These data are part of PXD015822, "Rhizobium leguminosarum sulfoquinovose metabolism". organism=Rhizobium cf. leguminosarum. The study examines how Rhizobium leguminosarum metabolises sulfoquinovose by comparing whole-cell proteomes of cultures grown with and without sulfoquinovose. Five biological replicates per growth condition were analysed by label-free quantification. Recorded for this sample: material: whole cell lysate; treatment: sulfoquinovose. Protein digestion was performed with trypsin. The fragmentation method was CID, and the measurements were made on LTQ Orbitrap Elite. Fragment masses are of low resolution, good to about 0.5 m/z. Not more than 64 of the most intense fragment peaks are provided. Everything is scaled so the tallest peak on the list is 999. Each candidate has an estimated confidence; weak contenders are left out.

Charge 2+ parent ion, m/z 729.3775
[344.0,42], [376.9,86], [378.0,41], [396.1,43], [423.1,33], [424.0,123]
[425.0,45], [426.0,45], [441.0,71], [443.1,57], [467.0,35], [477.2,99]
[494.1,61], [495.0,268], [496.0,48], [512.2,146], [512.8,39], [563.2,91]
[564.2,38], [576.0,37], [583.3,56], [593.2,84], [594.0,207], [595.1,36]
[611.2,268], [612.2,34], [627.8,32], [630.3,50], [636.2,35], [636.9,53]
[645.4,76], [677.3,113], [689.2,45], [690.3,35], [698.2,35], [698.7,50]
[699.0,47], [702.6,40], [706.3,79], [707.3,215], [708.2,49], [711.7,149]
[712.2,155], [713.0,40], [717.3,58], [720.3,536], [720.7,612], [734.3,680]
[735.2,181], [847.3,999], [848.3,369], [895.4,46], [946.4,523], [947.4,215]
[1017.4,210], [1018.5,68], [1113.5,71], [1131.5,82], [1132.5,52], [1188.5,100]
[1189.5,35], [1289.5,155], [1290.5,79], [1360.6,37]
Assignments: 563.2 is y4 | 677.3 is y5 +N | 734.3 is y6 +G | 847.3 is y7 +L | 946.4 is y8 +V | 1017.4 is y9 +A | 1131.5 is y10 +N | 1188.5 is y11 +G | 1289.5 is y12 +T | 645.4 is y12^2 | 1360.6 is y13 +A | 441.0 is b5 | 512.2 is b6 +A | 611.2 is b7 +V | 895.4 is b10 +LGN | 717.3 is y6-NH3 | 1113.5 is y10-H2O | 423.1 is b5-H2O | 424.0 is b5-NH3 | 494.1 is b6-H2O | 495.0 is b6-NH3 | 593.2 is b7-H2O | 706.3 is b8-H2O | 707.3 is b8-NH3 | 720.3 is prec-H2O^2 | 425.0 is b5-NH3+i | 496.0 is b6-NH3+i | 564.2 is y4+i | 612.2 is b7+i | 708.2 is b8-NH3+i | 735.2 is y6+i | 848.3 is y7+i | 947.4 is y8+i | 1018.5 is y9+i | 1132.5 is y10+i | 1189.5 is y11+i | 1290.5 is y12+i
Shortlist: {"PATGNAVLGNWTTR": "confident, 99%"}
PTMs: none | Molecular formula: C63H100N20O20 | Calculated mass: 1456.7423 Da | Bond coverage: 10 of 13 | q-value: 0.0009 | Observed mass: 1456.740 Da | Termini: one end was not made by the enzyme | Order not shown by the fragments: W11-R14